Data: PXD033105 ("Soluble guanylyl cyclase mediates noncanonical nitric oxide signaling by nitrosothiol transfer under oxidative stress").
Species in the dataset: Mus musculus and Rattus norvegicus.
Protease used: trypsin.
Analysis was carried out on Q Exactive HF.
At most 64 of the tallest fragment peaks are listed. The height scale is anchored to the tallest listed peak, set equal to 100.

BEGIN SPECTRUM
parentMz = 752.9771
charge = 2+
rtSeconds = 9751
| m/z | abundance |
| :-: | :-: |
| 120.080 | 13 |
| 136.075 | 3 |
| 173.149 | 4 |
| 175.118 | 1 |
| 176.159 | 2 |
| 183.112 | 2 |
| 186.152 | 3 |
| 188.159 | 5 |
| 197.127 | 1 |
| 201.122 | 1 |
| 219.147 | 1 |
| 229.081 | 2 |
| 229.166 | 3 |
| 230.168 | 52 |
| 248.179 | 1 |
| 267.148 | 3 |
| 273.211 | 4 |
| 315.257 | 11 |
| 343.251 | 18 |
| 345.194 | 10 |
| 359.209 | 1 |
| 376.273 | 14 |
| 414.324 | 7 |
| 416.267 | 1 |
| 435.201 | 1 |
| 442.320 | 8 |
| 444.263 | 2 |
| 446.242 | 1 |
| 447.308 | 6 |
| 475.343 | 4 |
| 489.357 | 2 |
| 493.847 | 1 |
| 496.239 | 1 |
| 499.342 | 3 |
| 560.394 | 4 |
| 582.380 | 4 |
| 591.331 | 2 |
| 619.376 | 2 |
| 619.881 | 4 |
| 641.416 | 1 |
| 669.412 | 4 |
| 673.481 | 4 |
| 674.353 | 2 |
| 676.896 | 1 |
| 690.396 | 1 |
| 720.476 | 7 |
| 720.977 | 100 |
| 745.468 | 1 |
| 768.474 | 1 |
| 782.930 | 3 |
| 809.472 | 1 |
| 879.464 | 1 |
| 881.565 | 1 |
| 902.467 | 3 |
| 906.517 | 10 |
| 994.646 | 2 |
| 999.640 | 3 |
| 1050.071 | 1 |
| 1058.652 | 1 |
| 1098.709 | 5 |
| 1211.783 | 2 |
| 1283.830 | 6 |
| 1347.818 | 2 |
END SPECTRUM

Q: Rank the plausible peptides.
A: [+229.1629]-LVGM[+15.9949]SVLLAK[+229.1629] (confidence 0.99)

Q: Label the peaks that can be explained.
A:
ion	m/z
whole tag	230.168
a(1)	315.257
b(1)	343.251
y(1)	376.273
a(2)	414.324
b(2)	442.320
y(2)	447.308
b(3)	499.342
y(3)	560.394
b(4)-CH4SO	582.380
b(5)-CH4SO	669.412
y(4)	673.481
precursor-CH4SO++	720.977
b(6)-CH4SO	768.474
b(7)-CH4SO	881.565
b(8)-CH4SO	994.646
y(8)-CH4SO	999.640
b(8)	1058.652

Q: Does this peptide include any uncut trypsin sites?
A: None present.

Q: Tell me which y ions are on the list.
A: y1, y2, y3 and y4.